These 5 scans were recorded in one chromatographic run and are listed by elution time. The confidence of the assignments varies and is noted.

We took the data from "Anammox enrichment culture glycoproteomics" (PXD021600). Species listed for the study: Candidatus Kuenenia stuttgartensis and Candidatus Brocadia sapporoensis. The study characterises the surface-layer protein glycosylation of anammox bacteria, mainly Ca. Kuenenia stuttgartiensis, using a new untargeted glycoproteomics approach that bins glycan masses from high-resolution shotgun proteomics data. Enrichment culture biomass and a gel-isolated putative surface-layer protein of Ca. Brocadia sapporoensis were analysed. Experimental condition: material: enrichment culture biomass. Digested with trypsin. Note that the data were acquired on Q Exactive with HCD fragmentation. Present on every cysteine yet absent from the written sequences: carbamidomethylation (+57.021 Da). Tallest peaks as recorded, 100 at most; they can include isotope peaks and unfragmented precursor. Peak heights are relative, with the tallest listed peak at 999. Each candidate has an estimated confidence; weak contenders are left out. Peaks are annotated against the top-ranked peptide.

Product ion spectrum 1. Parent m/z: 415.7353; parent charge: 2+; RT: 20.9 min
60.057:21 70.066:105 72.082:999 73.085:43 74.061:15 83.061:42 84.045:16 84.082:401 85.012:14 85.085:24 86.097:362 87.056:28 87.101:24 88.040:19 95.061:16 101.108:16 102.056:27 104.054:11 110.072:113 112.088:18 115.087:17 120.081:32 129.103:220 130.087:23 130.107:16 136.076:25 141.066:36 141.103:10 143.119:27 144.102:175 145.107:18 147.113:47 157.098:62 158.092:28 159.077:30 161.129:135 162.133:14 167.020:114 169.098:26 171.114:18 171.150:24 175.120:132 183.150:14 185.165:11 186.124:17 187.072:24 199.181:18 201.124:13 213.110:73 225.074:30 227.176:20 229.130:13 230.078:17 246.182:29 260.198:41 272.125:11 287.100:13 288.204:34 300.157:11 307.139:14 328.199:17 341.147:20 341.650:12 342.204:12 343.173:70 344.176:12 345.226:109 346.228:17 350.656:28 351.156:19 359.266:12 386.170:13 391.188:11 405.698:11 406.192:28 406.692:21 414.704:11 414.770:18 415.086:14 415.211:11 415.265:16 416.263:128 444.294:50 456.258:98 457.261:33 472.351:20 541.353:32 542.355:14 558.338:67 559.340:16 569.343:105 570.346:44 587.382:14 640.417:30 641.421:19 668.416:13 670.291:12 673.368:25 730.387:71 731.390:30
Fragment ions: 72.082 = Imm-V, 86.097 = Imm-L/I, 129.103 = a2, 175.120 = y1, 345.226 = y3, 730.387 = y7, 558.338 = y5, 157.098 = b2, 444.294 = y4, 73.085 = Imm-V 13C, 288.204 = y2, 731.390 = y7 13C, 87.056 = Imm-N, 158.092 = y1-NH3, 143.119 = internal GL-CO, 673.368 = y6, 87.101 = Imm-L/I 13C, 88.040 = Imm-D, 171.114 = internal GL, 112.088 = Imm-R-NH3, 346.228 = y3 13C, 328.199 = y3-NH3, 230.078 = internal DN, 559.340 = y5 13C, 130.107 = a2 13C, 287.100 = internal GDN, 386.170 = b4, 272.125 = b3
Peptide: VGDNVGLR picked at isotope +1 (0.99)
Measured neutral mass: 829.456 Da (M+1 peak)

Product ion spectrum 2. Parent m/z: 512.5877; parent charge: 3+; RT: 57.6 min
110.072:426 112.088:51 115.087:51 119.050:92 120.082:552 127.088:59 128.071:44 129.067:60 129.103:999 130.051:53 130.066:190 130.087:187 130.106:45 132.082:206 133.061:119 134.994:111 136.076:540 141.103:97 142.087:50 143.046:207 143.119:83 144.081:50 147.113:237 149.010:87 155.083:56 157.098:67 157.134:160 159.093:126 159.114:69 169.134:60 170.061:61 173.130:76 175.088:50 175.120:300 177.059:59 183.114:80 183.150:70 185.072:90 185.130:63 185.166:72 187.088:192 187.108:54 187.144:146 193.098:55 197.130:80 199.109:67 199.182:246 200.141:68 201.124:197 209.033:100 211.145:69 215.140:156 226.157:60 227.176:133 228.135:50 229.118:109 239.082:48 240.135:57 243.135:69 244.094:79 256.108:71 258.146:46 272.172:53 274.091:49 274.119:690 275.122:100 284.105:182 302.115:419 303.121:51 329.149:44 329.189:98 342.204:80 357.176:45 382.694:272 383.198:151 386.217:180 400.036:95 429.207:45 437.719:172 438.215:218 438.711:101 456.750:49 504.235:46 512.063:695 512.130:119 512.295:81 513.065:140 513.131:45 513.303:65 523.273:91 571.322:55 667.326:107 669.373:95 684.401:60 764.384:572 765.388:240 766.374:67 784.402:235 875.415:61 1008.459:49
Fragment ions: 274.119 = a2, 764.384 = y8, 110.072 = Imm-H, 302.115 = b2, 175.120 = y1, 382.694 = y8²⁺, 765.388 = y8 13C, 438.215 = y9-NH3²⁺, 284.105 = b2-H2O, 386.217 = y4, 437.719 = y9-H2O²⁺, 383.198 = y8²⁺ 13C, 159.093 = Imm-W, 667.326 = y7, 275.122 = a2 13C, 329.189 = y3, 523.273 = y5, 342.204 = internal LLD, 875.415 = y9-NH3, 303.121 = b2 13C, 112.088 = Imm-R-NH3, 504.235 = y10²⁺, 357.176 = internal LDQ
Peptide: DWLLDQPGSHGPGR picked at isotope +1 (0.99)
Measured neutral mass: 1534.741 Da (M+1 peak)

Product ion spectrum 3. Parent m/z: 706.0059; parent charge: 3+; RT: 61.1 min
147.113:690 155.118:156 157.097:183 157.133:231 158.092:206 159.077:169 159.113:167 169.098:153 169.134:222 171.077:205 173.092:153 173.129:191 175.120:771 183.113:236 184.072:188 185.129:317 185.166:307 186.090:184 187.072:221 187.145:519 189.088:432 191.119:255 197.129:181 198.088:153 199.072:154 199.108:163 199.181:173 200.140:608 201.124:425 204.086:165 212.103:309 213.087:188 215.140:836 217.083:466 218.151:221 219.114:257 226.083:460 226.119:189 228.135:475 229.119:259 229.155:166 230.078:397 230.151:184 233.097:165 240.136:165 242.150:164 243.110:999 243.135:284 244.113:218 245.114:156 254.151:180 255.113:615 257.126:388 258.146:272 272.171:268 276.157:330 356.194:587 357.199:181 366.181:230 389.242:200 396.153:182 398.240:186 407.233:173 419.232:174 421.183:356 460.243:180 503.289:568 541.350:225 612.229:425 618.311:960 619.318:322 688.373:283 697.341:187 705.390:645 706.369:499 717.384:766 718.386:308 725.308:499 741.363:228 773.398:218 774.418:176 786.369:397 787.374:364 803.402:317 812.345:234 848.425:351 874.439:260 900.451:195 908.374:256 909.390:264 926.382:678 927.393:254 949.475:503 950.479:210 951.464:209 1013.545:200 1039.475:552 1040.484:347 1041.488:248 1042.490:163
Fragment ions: 618.311 = y5, 717.384 = y6, 147.113 = y1, 926.382 = b8, 356.194 = internal NLQ, 503.289 = y4, 1039.475 = b9, 949.475 = y8, 725.308 = b6, 217.083 = b2, 189.088 = a2, 612.229 = b5, 848.425 = y7, 1040.484 = b9 13C, 276.157 = y2, 619.318 = y5 13C, 718.386 = y6 13C, 258.146 = y2-H2O, 908.374 = b8-H2O, 927.393 = b8 13C, 1041.488 = b9 13C2, 812.345 = b7, 950.479 = y8 13C, 389.242 = y3, 396.153 = internal EEH, 357.199 = internal NLQ 13C, 1042.490 = b9 13C3, 199.072 = b2-H2O
Peptide: SEEEHLSNLQTMVN[+0.9840]NIEK (0.90) / SEEEHLSNLQTMVNN[+0.9840]IEK (0.10)
Precursor mass error: +8.0 ppm; Measured neutral mass: 2114.996 Da

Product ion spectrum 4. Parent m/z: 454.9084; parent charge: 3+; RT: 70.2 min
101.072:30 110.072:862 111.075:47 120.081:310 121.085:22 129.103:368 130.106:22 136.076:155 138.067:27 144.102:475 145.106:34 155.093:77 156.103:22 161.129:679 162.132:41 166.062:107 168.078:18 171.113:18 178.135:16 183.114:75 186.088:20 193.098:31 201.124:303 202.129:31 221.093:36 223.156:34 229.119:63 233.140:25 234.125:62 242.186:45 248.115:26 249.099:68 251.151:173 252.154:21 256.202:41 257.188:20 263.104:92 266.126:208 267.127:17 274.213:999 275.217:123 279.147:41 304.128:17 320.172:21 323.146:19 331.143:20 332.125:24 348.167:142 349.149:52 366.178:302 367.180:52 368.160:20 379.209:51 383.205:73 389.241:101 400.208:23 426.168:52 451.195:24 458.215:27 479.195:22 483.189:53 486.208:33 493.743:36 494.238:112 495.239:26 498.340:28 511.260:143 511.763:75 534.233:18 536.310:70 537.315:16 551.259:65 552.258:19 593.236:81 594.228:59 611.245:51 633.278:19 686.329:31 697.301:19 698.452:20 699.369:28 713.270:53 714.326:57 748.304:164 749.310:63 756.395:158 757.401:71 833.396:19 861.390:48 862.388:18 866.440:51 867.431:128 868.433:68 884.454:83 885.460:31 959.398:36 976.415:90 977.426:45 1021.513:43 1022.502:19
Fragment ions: none made
Peptide: unknown
Measured neutral mass: 1361.703 Da

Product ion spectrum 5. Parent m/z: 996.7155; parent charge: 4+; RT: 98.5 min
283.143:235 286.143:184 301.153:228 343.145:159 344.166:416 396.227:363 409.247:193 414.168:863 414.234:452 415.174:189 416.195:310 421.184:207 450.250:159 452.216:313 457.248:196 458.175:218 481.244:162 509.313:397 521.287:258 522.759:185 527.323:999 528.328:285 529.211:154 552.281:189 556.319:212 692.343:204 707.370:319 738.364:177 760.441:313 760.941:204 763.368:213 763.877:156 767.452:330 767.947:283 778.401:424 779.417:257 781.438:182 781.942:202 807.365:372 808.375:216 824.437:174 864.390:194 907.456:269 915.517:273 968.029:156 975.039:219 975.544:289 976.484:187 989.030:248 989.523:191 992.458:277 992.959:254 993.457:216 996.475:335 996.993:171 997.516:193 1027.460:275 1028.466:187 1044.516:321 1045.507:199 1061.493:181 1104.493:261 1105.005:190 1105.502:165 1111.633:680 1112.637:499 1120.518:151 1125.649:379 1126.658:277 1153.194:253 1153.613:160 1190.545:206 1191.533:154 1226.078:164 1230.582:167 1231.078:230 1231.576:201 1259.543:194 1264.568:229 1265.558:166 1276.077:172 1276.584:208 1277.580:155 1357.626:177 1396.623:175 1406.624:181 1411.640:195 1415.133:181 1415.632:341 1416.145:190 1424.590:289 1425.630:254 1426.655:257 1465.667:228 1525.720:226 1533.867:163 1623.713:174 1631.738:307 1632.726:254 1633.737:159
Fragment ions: none made
Peptide: none found
Measured neutral mass: 3982.833 Da